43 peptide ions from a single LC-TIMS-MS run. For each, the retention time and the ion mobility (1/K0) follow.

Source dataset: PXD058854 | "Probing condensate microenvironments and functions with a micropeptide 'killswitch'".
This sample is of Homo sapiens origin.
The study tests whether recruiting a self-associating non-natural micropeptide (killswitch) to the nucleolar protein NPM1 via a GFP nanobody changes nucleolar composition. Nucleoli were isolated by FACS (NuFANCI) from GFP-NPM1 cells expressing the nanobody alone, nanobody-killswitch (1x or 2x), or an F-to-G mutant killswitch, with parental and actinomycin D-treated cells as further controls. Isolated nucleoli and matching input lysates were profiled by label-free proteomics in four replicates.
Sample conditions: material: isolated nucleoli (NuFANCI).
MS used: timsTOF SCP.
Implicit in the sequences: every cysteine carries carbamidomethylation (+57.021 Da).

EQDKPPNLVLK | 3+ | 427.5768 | 23.8 min | 0.756
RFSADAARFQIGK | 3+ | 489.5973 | 25.6 min | 0.810
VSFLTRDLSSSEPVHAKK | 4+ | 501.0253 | 26.4 min | 0.760
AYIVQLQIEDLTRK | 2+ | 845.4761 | 44.0 min | 1.119
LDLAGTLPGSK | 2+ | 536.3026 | 33.2 min | 0.854
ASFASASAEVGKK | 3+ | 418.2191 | 16.3 min | 0.696
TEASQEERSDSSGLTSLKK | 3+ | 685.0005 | 15.2 min | 0.914
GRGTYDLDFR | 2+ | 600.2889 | 25.8 min | 0.896
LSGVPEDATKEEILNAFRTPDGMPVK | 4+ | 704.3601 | 45.1 min | 0.938
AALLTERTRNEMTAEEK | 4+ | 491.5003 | 19.6 min | 0.808
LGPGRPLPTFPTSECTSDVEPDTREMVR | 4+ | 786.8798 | 37.8 min | 0.946
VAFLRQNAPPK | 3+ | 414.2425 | 20.7 min | 0.740
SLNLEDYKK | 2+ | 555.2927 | 20.3 min | 0.872
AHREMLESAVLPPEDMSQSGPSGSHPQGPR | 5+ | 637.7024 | 29.3 min | 0.896
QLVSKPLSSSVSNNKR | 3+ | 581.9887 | 15.4 min | 0.885
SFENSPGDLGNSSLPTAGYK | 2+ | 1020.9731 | 33.8 min | 1.139
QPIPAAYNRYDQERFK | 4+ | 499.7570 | 24.5 min | 0.767
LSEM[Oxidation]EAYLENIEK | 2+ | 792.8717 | 33.3 min | 1.030
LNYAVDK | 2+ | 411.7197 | 15.9 min | 0.738
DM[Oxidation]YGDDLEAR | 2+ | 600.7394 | 18.5 min | 0.882
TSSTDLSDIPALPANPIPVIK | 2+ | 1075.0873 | 52.7 min | 1.216
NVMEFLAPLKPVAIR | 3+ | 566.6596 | 51.7 min | 0.876
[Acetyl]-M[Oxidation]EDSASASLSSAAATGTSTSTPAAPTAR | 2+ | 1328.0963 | 29.7 min | 1.424
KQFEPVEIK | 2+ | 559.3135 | 22.5 min | 0.911
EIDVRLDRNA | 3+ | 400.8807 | 22.2 min | 0.721
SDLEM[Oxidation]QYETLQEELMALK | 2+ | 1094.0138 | 58.5 min | 1.220
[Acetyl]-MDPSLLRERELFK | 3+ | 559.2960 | 42.5 min | 0.805
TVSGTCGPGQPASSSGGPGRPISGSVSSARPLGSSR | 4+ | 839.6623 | 22.9 min | 1.049
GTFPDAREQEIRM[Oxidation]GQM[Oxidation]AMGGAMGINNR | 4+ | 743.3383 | 40.4 min | 0.962
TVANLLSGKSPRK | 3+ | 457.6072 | 18.8 min | 0.727
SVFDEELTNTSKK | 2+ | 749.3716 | 26.0 min | 1.031
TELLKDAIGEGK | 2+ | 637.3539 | 27.1 min | 0.947
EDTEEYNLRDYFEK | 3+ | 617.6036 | 35.8 min | 0.845
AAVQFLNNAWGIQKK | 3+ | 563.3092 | 39.4 min | 0.824
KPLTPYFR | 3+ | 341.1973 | 24.3 min | 0.659
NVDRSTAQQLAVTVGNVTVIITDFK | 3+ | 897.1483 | 61.4 min | 1.120
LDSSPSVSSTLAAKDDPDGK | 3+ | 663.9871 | 22.7 min | 0.839
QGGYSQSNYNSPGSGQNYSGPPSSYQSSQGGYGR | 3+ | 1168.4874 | 23.2 min | 1.043
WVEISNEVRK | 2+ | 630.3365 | 24.0 min | 0.934
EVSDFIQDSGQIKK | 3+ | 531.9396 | 27.2 min | 0.805
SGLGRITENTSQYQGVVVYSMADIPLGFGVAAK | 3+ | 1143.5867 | 57.2 min | 1.107
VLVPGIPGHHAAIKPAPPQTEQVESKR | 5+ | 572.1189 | 27.0 min | 0.907
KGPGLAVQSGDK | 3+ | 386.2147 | 13.2 min | 0.700